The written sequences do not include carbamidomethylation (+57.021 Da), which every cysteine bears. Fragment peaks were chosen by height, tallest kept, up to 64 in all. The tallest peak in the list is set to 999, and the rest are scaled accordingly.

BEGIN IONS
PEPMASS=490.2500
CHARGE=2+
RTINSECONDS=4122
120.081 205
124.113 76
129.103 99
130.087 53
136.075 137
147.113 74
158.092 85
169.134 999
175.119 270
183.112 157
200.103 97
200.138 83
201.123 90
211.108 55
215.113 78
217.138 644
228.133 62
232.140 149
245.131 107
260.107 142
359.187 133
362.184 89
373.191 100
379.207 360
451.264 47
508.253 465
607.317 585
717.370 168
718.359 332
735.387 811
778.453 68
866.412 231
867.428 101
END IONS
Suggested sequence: LMQVEFGR
Assignment confidence: good
Formula: C43H70N12O12S
Mass error: -10.4 ppm
Cleavages seen: 7 of 7
Order not shown by the fragments: none
Annotation:
175.119  y1
232.140  y2
379.207  y3
508.253  y4
607.317  y5
735.387  y6
866.412  y7
245.131  b2
373.191  b3
158.092  y1-NH3
215.113  y2-NH3
362.184  y3-NH3
717.370  y6-H2O
718.359  y6-NH3
359.187  y6-H2O++
217.138  a2
200.138  internal QV-CO
228.133  internal QV
260.107  internal MQ
120.081  imm(F)

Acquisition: In terms of species, the sample is from Rattus norvegicus. The study asks how sympathetic neurons affect cardiomyocyte network dynamics and conduction, using neonatal rat cardiomyocyte monocultures and sympathetic stellate neuron–cardiomyocyte co-cultures. Label-free proteomics compared co-cultures with myocyte monocultures. Only the co-culture runs are in this set. Sample details: material: neonatal cardiomyocyte and sympathetic neuron co-culture cells; treatment: co-culture with sympathetic stellate neurons. Proteins were subjected to digestion with trypsin. The mass spectrometer was Q Exactive.